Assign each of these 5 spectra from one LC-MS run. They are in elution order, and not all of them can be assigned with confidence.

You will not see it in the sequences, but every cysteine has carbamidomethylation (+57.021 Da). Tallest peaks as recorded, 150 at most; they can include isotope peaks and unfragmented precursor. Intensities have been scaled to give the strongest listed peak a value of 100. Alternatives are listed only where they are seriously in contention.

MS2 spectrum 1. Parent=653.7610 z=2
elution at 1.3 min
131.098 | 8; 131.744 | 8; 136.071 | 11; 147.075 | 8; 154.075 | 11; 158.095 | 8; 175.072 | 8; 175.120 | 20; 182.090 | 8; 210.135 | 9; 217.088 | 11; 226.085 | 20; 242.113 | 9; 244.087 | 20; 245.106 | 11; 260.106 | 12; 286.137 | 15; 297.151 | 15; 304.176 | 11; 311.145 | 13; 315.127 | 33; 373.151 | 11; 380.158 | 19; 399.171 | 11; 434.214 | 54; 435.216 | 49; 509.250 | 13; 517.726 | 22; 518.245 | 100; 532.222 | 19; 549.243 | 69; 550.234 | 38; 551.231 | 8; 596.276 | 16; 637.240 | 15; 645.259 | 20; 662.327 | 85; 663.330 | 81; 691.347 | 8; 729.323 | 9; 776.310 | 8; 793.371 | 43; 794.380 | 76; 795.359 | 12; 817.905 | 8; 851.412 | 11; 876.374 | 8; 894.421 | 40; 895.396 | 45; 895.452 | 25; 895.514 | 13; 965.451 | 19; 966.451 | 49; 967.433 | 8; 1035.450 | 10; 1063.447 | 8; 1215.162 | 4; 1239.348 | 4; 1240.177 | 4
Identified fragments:
y1 +R	175.12
y3 +MQ	434.21
y4 +D	549.24
y5 +L	662.33
y6 +M	793.37
y7 +T	894.42
y8 +A	965.45
b2 +SS	175.07
y1-NH3	158.10
y4-NH3	532.22
b4-H3PO4	315.13
a2	147.08
precursor-NH3++	645.26
Best hit: SSS[Phospho]ATMLDMQR
Match probability: 75%
Other contenders: SS[Phospho]SATMLDMQR (confidence 10%); S[Phospho]SSATMLDMQR (confidence 10%)
The site of the modification is ambiguous.
Observed mass: 1305.507 Da

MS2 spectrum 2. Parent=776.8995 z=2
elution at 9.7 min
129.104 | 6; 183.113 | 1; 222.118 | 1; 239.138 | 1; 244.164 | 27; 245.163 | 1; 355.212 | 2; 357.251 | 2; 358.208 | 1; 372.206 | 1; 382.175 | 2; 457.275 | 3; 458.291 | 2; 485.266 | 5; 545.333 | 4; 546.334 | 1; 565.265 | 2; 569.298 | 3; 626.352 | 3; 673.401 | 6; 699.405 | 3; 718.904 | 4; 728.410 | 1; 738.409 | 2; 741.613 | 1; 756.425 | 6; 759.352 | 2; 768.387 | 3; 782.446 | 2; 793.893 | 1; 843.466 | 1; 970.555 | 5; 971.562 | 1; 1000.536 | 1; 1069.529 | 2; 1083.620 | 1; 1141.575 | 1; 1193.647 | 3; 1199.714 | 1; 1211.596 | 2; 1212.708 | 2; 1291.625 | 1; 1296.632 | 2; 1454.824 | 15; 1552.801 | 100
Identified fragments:
y2 +PK	244.16
y3 +L	357.25
y4 +T	458.29
y5 +S	545.33
y7 +GA	673.40
y12	1296.63
b4	485.27
b6 +TI	699.41
y8-H3PO4	756.43
y10-H3PO4	970.56
y11-H3PO4	1083.62
b5-NH3	569.30
b7-H3PO4	782.45
b12-H2O	1291.63
a4	457.28
precursor-NH3++	768.39
precursor	1552.80
y5 isotope	546.33
y10-H3PO4 isotope	971.56
Best hit: KQDITIT[Phospho]GASTLPK
Match probability: 90%
Other contenders: KQDITITGAS[Phospho]TLPK (confidence 10%)
The site of the modification is ambiguous.
Elemental formula: C64H114N17O25P
Observed mass: 1551.784 Da

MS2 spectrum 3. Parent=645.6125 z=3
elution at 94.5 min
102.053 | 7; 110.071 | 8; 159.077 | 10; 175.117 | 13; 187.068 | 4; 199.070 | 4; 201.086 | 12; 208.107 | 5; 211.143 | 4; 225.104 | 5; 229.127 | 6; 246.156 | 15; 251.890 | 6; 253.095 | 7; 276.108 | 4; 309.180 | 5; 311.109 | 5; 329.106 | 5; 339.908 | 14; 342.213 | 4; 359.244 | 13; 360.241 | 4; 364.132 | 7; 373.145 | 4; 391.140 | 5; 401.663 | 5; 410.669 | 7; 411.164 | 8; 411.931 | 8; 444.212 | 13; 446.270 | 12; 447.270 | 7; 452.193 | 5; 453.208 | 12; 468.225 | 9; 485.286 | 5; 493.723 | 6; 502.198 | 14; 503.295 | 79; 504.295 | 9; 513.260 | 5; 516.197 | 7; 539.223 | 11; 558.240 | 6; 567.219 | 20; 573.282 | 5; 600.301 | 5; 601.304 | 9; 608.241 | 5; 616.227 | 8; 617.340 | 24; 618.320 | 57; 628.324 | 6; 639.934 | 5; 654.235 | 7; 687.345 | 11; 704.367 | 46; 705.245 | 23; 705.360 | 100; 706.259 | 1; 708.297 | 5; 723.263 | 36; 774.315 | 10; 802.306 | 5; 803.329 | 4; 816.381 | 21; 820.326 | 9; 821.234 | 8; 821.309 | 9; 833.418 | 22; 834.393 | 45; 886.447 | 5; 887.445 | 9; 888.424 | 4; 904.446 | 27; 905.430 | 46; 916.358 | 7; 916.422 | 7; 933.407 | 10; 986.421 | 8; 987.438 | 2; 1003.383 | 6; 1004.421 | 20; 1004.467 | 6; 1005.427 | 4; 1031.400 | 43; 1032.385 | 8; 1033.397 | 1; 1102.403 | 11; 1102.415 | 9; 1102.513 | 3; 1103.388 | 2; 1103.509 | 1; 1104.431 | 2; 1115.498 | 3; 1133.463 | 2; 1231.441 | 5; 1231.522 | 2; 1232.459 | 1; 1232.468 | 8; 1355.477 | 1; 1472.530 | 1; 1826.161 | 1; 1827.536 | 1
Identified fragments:
y1 +R	175.12
y2 +A	246.16
y3 +L	359.24
y4 +S	446.27
y5 +G	503.30
y6 +N	617.34
y7 +S	704.37
y8 +E	833.42
y9 +A	904.45
b2 +DA	187.07
b5 +QDH	567.22
b6 +S	654.24
b7 +S[Phospho]	821.23
b9 +PL	1031.40
b9++	516.20
b10 +A	1102.42
b11 +E	1231.44
b11++	616.23
y2-NH3	229.13
y3-NH3	342.21
y5-H2O	485.29
y6-NH3	600.30
y7-NH3	687.35
y8-NH3	816.38
y9-H2O	886.45
y9-NH3++	444.21
b7-H3PO4	723.26
b8-H3PO4	820.33
b8-H3PO4++	410.67
b9-H3PO4	933.41
b10-H3PO4	1004.42
b11-H3PO4	1133.46
b14-NH3	1472.53
a2	159.08
a5	539.22
a9	1003.38
precursor-NH3+++	639.93
AE internal	201.09
PL internal	211.14
Imm-H	110.07
y4 isotope	447.27
y5 isotope	504.30
b10-H3PO4 isotope	1005.43
Best hit: DAQDHSS[Phospho]PLAESNGSLAR
Match probability: 80%
Other contenders: DAQDHS[Phospho]SPLAESNGSLAR (confidence 15%)
The site of the modification is ambiguous.
Observed mass: 1933.816 Da

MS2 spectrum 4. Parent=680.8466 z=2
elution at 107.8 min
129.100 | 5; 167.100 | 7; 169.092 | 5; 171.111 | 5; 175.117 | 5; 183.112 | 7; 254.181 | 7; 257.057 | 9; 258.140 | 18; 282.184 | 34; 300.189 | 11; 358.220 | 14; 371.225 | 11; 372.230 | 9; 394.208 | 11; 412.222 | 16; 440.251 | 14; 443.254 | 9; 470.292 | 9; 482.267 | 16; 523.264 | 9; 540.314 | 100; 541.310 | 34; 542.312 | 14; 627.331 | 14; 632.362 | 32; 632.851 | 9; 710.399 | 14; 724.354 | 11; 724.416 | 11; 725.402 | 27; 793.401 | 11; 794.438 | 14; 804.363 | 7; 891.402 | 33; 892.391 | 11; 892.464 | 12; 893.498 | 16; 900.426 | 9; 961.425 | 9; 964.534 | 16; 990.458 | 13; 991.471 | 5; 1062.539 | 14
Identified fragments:
y4	443.25
y5 +P	540.31
y7 +PS[Phospho]	804.36
y8 +S	891.40
y9 +V	990.46
b3 +ISV	300.19
b4 +A	371.23
b5 +V	470.29
y1-H2O	129.10
y2-NH3	258.14
y8-H3PO4	793.40
y9-H3PO4	892.46
y10-H3PO4++	482.27
b2-H2O	183.11
b3-H2O	282.18
b9-H2O	900.43
VA internal	171.11
PPAQ internal	394.21
Best hit: ISVAVSPS[Phospho]PPAQK
Match probability: 75%
Other contenders: ISVAVS[Phospho]PSPPAQK (confidence 25%)
The site of the modification is ambiguous.
Observed mass: 1359.679 Da

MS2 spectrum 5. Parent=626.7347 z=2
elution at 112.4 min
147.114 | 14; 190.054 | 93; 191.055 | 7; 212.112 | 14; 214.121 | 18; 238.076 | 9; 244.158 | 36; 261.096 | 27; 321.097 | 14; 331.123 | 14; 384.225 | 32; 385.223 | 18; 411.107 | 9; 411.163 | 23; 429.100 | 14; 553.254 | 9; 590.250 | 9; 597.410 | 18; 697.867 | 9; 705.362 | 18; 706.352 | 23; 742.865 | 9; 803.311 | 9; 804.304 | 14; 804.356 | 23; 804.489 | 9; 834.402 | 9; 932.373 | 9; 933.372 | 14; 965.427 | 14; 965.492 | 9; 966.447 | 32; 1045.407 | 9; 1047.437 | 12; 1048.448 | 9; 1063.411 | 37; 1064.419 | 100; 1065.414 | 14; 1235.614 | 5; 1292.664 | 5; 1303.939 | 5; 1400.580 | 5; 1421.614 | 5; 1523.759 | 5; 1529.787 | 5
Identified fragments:
y1 +K	147.11
y3 +S[Phospho]P	411.16
y8	932.37
y9 +M	1063.41
b1 +[Acetyl]-M[Oxidation]	190.05
b2 +M	321.10
y4-H3PO4	384.23
y7-H3PO4	705.36
y8-H3PO4	834.40
y9-H3PO4	965.43
y9-H2O	1045.41
Best hit: [Acetyl]-M[Oxidation]MESYAAS[Phospho]PK
Match probability: 98%
Elemental formula: C49H78N11O21PS2
Observed mass: 1251.455 Da

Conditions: The sample: organism: Hordeum vulgare; material: seed embryo; extract: phosphopeptide enrichment (HAMMOC). The sample was digested using trypsin. Mass spectrometer used: TripleTOF 5600.